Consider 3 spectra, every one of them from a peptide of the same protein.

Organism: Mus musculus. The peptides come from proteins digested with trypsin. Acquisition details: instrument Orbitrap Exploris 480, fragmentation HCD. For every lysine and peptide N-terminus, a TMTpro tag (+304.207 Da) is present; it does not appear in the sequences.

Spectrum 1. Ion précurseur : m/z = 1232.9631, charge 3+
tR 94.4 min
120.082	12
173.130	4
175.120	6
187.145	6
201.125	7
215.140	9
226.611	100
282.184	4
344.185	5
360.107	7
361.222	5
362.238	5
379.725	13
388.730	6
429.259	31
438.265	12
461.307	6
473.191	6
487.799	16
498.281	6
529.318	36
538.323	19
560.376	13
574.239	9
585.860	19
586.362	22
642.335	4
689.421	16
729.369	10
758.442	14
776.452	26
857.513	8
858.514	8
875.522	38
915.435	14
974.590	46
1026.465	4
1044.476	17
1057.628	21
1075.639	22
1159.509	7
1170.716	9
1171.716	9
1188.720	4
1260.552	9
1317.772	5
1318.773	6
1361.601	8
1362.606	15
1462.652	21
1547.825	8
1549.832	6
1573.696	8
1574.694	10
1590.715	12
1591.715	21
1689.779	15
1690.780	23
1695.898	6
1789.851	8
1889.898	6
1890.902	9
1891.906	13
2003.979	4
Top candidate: GVVESVVTIEDDFITVVQTTTDEGESGSHSVR 0.99
Peak labels:
Imm-F: 120.082
VT-CO internal: 173.130
y1: 175.120
TI-CO internal: 187.145
VT internal: 201.125
TI internal: 215.140
TIE internal: 344.185
EDD internal: 360.107
y3: 361.222
b1: 362.238
b2: 461.307
IEDD internal: 473.191
y4: 498.281
b3: 560.376
y6: 642.335
b4: 689.421
y7: 729.369
b5-H2O: 758.442
b5: 776.452
b6-H2O: 857.513
b6-H2O isotope: 858.514
b6: 875.522
y9: 915.435
b7: 974.590
y10-H2O: 1026.465
y10: 1044.476
b8-H2O: 1057.628
b8: 1075.639
y11: 1159.509
b9-H2O: 1170.716
b9-H2O isotope: 1171.716
b9: 1188.720
y12: 1260.552
b10: 1317.772
b10 isotope: 1318.773
y13: 1361.601
y14: 1462.652
b12: 1547.825
y15-NH3: 1573.696
y15-NH3 isotope: 1574.694
y15: 1590.715
y15 isotope: 1591.715
y16: 1689.779
y16 isotope: 1690.780
y18: 1889.898
y18 isotope: 1890.902
y18 2nd isotope: 1891.906

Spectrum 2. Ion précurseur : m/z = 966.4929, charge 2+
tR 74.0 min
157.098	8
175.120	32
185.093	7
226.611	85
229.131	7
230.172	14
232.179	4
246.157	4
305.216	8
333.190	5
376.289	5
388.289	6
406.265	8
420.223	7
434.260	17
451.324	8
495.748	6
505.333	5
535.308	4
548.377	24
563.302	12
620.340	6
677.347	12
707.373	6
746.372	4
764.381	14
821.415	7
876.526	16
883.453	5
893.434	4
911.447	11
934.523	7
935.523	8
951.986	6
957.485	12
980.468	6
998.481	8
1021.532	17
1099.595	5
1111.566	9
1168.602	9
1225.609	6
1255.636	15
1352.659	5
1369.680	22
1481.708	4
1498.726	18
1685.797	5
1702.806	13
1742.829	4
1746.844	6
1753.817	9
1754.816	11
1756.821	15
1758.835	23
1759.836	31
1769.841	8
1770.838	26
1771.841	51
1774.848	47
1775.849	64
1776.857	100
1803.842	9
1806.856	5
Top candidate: EENSFSLNSSISSAR 0.99
Peak labels:
y1: 175.120
y2-NH3: 229.131
y2: 246.157
whole tag: 305.216
y3: 333.190
a1: 406.265
y4: 420.223
b1: 434.260
a2: 535.308
b2: 563.302
y6: 620.340
b3: 677.347
y7: 707.373
b4-H2O: 746.372
b4: 764.381
y8: 821.415
a5: 883.453
b5-H2O: 893.434
b5: 911.447
prec-H2O++: 957.485
b6-H2O: 980.468
b6: 998.481
y10: 1021.532
b7: 1111.566
y11: 1168.602
b8: 1225.609
y12: 1255.636
y13-NH3: 1352.659
y13: 1369.680
y14-NH3: 1481.708
y14: 1498.726

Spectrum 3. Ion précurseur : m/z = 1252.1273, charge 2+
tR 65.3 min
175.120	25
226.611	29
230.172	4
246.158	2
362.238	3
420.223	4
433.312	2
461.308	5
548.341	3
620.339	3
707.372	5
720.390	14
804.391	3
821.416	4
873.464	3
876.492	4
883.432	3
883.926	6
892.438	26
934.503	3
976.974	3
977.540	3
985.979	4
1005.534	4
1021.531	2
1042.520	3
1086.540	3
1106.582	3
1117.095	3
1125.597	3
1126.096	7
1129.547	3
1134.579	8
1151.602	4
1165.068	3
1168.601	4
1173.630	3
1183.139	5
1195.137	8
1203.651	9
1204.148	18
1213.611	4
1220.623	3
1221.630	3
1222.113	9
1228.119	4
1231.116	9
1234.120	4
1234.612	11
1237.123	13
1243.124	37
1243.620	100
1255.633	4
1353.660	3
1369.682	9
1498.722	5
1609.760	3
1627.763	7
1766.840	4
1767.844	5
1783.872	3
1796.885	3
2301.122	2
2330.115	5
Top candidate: GVSGDREENSFSLNSSISSAR 0.99
Peak labels:
y1: 175.120
y2: 246.158
b1: 362.238
y4: 420.223
a2: 433.312
b2: 461.308
b3: 548.341
y6: 620.339
y7: 707.372
b5: 720.390
y8-NH3: 804.391
y8: 821.416
b6: 876.492
y16-H2O++: 883.432
y16-NH3++: 883.926
y16++: 892.438
y9: 934.503
b16-H2O++: 976.974
a7: 977.540
b16++: 985.979
b7: 1005.534
y10: 1021.531
b17++: 1042.520
a8: 1106.582
b19++: 1129.547
b8: 1134.579
b20++: 1165.068
y11: 1168.601
prec-H2O++: 1243.124
prec-NH3++: 1243.620
y12: 1255.633
y13: 1369.682
y14: 1498.722
y15-H2O: 1609.760
y15: 1627.763
y16-NH3: 1766.840
y16-NH3 isotope: 1767.844
y16: 1783.872
b14: 1796.885

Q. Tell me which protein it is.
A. Microtubule-associated protein 2 (Map2, P20357).